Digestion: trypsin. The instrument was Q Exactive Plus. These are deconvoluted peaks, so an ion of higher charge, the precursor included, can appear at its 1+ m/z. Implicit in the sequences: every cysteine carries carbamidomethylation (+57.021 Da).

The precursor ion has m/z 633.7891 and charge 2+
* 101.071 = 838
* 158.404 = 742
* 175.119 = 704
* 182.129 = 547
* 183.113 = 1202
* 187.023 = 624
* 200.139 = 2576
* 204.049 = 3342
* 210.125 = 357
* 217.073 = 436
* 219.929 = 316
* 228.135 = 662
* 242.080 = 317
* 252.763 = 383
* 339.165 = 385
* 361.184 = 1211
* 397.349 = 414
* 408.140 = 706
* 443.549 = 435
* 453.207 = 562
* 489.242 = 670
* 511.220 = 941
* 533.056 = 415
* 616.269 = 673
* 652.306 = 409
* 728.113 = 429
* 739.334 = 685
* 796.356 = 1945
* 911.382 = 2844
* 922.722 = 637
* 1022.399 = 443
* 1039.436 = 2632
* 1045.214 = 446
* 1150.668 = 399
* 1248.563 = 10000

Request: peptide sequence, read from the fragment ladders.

The precursor ion at m/z 633.7891 carries charge 2+, so its neutral mass is 1265.564 Da.

The y ions, taken from the C-terminus, build up from water plus a proton (19.018):
y1 175.119: +156.101 = R
y? 361.184: +186.065 = a gap, perhaps W, or A + D, or E + G
y? 489.242: +128.058 = Q
y? 652.306: +163.064 = Y
y? 739.334: +87.028 = S
y? 796.356: +57.022 = G
y? 911.382: +115.026 = D
y? 1039.436: +128.054 = Q
MH+ - last y ion: 227.13 = a gap, perhaps A + R, or L/I + N, or Q + V

Result: (227.13 Da)QDGSYQ(186.065 Da)R, incomplete where a mass is shown.

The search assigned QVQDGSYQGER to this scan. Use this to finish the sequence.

Gap 227.13 -> QV (227.127)
Gap 186.065 -> GE (186.064)
Its calculated mass is 1265.564 Da, and the precursor gives 1265.564.

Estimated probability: 99%
Peak labels:
mz,ion
101.071,a1
175.119,y1
200.139,a2
210.125,b2-18
228.135,b2
339.165,b3-17
361.184,y3
453.207,b4-18
489.242,y4
511.220,b5-17
652.306,y5
739.334,y6
796.356,y7
911.382,y8
1022.399,y9-17
1039.436,y9